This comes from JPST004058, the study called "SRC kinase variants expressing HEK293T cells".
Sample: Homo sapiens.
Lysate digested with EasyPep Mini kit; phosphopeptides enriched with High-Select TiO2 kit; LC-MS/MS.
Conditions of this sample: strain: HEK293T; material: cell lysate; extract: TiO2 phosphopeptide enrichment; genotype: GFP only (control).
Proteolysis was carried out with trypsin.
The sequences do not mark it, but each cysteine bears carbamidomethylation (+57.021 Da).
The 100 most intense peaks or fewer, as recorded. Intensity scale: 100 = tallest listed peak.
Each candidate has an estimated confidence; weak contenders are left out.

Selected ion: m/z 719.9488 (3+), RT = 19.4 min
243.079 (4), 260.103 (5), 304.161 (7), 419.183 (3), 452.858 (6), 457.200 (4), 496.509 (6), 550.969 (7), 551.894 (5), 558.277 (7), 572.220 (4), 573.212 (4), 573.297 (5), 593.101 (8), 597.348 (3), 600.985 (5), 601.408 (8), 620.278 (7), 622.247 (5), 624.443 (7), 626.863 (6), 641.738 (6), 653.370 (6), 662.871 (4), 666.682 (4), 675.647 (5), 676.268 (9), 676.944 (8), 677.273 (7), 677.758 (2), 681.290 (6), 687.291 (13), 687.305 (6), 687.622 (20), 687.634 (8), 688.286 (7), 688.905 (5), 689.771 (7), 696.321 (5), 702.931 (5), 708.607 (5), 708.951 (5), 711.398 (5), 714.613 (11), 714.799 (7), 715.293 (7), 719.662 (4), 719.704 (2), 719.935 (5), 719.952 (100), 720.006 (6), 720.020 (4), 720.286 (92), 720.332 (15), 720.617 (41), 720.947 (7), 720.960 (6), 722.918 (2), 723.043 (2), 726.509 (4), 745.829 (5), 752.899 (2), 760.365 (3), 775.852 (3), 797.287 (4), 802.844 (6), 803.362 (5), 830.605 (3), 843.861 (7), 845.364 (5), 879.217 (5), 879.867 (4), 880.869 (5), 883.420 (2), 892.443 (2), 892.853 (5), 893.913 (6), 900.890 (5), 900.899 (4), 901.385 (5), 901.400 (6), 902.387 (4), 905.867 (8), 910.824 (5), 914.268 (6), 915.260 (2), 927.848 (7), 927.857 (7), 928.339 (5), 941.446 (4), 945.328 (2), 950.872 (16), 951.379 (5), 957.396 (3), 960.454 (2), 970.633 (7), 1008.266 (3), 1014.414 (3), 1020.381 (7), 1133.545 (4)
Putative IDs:
1) MQNT[Phospho]DDEERPQLSDDER | 50%
2) MQNTDDEERPQLS[Phospho]DDER | 45%
The fragments leave the site open.
Protein: RNA polymerase-associated protein LEO1 (LEO1, Q8WVC0)
Position in protein: 185-201
Precursor neutral mass: 2156.825 Da
Fragment assignments (top candidate):
  719.95 parent+++
  720.29 parent+++ isotope
  720.62 parent+++ 2nd isotope
  687.62 parent-H3PO4+++ isotope
  687.29 parent-H3PO4+++
  676.27 y16+++
  558.28 y9++
  843.86 y14-H3PO4++
  927.85 b15++
  304.16 y2+
  720.95 parent+++ 3rd isotope
  687.31 y11++
  914.27 b7+
  901.40 y15-H3PO4++ isotope
  260.10 b2+
  901.39 y15-H3PO4++ isotope
  892.85 y14++
  900.89 y15-H3PO4++
  845.36 y7-NH3+
  572.22 b5-H3PO4+
  941.45 y8-H2O+
  243.08 b2-NH3+
  419.18 y3+
  945.33 b8-H3PO4+